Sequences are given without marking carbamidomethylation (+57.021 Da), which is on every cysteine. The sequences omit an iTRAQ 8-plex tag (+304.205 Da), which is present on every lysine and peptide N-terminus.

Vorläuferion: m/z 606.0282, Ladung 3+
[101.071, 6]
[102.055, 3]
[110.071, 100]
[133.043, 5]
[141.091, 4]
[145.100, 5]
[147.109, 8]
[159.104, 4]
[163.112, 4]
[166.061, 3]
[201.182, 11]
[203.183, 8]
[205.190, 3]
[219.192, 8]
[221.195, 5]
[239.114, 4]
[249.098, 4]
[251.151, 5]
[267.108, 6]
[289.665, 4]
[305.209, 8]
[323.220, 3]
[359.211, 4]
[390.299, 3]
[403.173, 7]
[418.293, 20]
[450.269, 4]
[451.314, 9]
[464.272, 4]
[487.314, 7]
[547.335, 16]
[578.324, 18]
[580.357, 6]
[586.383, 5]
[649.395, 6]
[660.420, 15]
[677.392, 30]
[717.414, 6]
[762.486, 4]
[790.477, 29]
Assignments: immonium H = 110.071, b1 = 418.293, b2 = 547.335, b3 = 660.420, y1 = 451.314, cleaved tag = 305.209, y2 = 580.357, int. HE = 267.108, y3 = 717.414, immonium Q = 101.071, int. LH = 251.151, y3(2+) = 359.211, int. HE-CO = 239.114, int. HE-H2O = 249.098, immonium E = 102.055, a1 = 390.299
Call: IELPTQLHEK (confidence 0.99)
Calculated monoisotopic mass: 1815.0716 Da | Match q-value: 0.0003

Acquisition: Material from Capra hircus was analysed. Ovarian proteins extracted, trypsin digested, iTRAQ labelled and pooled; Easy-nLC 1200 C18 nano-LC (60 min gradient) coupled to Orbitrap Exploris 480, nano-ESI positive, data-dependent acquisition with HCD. Sample details: strain: Anhui white goat; material: ovary; itraq mix: prepubertal and pubertal ovaries. Protein digestion was performed with trypsin.